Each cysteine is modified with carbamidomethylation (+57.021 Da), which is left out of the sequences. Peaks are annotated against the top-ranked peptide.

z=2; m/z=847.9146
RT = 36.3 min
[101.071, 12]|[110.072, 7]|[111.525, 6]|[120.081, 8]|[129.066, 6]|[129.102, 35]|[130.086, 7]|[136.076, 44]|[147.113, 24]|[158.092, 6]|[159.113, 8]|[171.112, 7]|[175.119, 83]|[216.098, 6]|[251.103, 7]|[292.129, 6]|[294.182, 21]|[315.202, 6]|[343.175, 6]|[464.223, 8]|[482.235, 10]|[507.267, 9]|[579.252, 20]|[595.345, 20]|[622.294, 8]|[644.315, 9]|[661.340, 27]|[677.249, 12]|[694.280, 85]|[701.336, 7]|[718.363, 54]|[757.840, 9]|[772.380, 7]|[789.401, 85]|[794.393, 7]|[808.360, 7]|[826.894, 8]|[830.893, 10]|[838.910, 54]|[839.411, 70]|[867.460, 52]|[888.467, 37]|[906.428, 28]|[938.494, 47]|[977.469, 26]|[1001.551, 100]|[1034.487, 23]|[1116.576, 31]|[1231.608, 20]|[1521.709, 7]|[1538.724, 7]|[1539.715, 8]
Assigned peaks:
- 175.119: y1
- 507.267: y5
- 661.340: y7
- 718.363: y8
- 789.401: y9
- 888.467: y10
- 1001.551: y11
- 1116.576: y12
- 1231.608: y13
- 464.223: b4
- 579.252: b5
- 694.280: b6
- 906.428: b8
- 977.469: b9
- 1034.487: b10
- 158.092: y1-NH3
- 343.175: y4-NH3
- 644.315: y7-NH3
- 701.336: y8-NH3
- 772.380: y9-NH3
- 677.249: b6-NH3
- 838.910: precursor-H2O²⁺
- 839.411: precursor-NH3²⁺
- 101.071: internal AG-CO
- 129.066: internal AG
- 171.112: internal VA
- 120.081: Imm-F
- 136.076: Imm-Y
Call: YGSRDDLVAGPGFGGAR
Conf.: very high
Mass error: -1.5 ppm
Bond coverage: 9 of 16
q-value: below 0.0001
Protein match: Palmitoyltransferase ZDHHC8 (ZDHHC8, Q9ULC8)
Location: 604-620
Residues the ladder does not order: Y1-R4, P11-G12, F13-A16

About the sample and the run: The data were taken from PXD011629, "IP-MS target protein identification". Sample details: material: SDS-PAGE gel band of immunoprecipitate; treatment: immunoprecipitation with monoclonal antibody; extract: antibody pull-down, in-gel digest. Proteolytic enzyme: trypsin. Method used for fragmentation: HCD.